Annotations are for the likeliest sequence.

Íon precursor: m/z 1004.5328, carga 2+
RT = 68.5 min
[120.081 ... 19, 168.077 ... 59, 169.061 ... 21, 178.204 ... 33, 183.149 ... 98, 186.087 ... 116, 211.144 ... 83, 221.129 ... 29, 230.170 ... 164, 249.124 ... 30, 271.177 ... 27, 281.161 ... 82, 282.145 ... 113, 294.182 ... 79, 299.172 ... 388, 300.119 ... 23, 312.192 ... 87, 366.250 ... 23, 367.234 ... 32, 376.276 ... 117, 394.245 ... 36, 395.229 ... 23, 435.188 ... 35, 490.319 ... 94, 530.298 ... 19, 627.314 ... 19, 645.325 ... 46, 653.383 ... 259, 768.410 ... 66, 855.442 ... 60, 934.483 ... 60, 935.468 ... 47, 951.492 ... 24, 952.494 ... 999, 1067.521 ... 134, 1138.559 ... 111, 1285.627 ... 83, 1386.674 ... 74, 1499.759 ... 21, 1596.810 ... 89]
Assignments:
- 376.276: y1 +K[TMT6plex]
- 490.319: y2 +N
- 653.383: y3 +Y
- 768.410: y4 +D
- 855.442: y5 +S
- 952.494: y6 +P
- 1067.521: y7 +D
- 1138.559: y8 +A
- 1285.627: y9 +F
- 1386.674: y10 +T
- 1499.759: y11 +L
- 1596.810: y12 +P
- 186.087: b2 +QG
- 299.172: b3 +L
- 934.483: y6-H2O
- 935.468: y6-NH3
- 168.077: b2-H2O
- 169.061: b2-NH3
- 281.161: b3-H2O
- 282.145: b3-NH3
- 394.245: b4-H2O
- 395.229: b4-NH3
- 271.177: a3
- 183.149: internal-LP-CO
- 211.144: internal-LP
- 221.129: internal-TF-CO
- 249.124: internal-TF
- 294.182: internal-PLT-H2O
- 300.119: internal-DPS
- 312.192: internal-PLT
- 435.188: internal-TFAD
- 530.298: internal-PLTFA
- 645.325: internal-PLTFAD
- 120.081: imm. F
- 230.170: whole tag
Top hit: QGLLPLTFADPSDYNK[TMT6plex], 99%
Modifications: a TMT 6/10/11-plex tag on K16; Elemental formula: C89[13C]4H143N20[15N]O28; Theoretical neutral mass: 2007.0516 Da; Matched intensity: 97%; Source protein: Aconitate hydratase, mitochondrial (Aco2, Q99KI0); Measured neutral mass: 2007.051 Da

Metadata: The sample was obtained from Mus musculus. Sample details: run type: fraction series; material: liver; genotype: Hlcs floxed; time: 24 h fasted; tmt mix: eGFP-injected control and iCre-injected Hlcs liver knockout; fraction: 4. Proteins were cut into peptides with trypsin. Precursors were fragmented using HCD; instrument: Orbitrap Fusion Lumos.